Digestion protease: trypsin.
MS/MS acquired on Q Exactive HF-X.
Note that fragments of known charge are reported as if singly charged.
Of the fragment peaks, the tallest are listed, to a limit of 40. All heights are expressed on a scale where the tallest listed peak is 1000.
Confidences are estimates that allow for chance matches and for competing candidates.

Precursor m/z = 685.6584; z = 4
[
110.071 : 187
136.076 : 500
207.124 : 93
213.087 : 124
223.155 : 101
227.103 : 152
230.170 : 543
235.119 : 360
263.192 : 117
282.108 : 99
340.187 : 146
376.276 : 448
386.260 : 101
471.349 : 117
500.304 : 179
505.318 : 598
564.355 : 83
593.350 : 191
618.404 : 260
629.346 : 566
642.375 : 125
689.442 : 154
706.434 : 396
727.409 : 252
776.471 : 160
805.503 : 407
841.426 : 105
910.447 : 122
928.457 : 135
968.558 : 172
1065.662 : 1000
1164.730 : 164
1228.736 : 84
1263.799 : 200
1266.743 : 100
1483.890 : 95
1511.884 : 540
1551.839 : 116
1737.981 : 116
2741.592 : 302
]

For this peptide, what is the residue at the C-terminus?
K, lysine.

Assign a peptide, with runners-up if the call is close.
  (tmt)-AAGAEPDSILK(tmt)PELLSAIEK(tmt) 99%

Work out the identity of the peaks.
whole tag (230.170) | int. PEL (340.187) | y1 (376.276) | b4 (500.304) | y2 (505.318) | y3 (618.404) | b5 (629.346) | y4 (689.442) | y5 (776.471) | b7 (841.426) | b8-18 (910.447) | b8 (928.457) | y9 (1228.736) | a11 (1483.890) | b11 (1511.884) | b13 (1737.981)

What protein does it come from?
UBX domain-containing protein 6 (UBXN6, Q9BZV1), residues 420 to 439.

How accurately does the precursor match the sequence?
A theoretical m/z of 685.6582 puts the error at +0.2 ppm.

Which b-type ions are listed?
b4, b5, b7, b8, b11 and b13.